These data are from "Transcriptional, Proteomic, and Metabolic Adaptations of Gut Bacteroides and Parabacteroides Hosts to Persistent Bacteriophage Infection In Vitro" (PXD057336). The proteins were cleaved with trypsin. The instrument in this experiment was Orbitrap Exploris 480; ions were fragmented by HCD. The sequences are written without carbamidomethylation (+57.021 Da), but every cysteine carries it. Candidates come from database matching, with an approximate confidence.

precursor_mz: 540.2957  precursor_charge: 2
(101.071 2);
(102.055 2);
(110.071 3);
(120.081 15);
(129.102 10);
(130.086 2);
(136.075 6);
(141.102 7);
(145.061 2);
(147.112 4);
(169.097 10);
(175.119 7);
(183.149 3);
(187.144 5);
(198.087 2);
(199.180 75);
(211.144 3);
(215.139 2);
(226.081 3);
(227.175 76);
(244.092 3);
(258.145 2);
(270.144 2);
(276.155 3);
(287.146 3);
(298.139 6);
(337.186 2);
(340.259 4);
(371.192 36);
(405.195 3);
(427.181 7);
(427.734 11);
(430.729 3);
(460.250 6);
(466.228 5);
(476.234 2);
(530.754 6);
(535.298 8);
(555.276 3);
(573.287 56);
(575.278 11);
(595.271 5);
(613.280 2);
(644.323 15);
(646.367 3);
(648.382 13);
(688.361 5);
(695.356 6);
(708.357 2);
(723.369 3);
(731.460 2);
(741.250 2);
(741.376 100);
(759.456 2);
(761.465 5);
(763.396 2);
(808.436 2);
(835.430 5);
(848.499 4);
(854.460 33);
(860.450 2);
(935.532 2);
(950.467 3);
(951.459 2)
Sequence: GSSSLINFVR - fairly confident, 90%
Modifications: none
Elemental formula: C47H78N14O15
Error: -0.2 ppm
Observed mass: 1078.577 Da
Order not fixed by the main ion series: G1-S2, N7-V9
Annotation: imm(F) 120.081, b2 145.061, y1 175.119, y4 535.298, y5 648.382, y6 761.465, y7 848.499, y8 935.532
Apparently also in the isolation window: QDFLDAVDR (2+), giving b2 244.092, y4 460.250, y5 575.278, y6 688.361, y7 835.430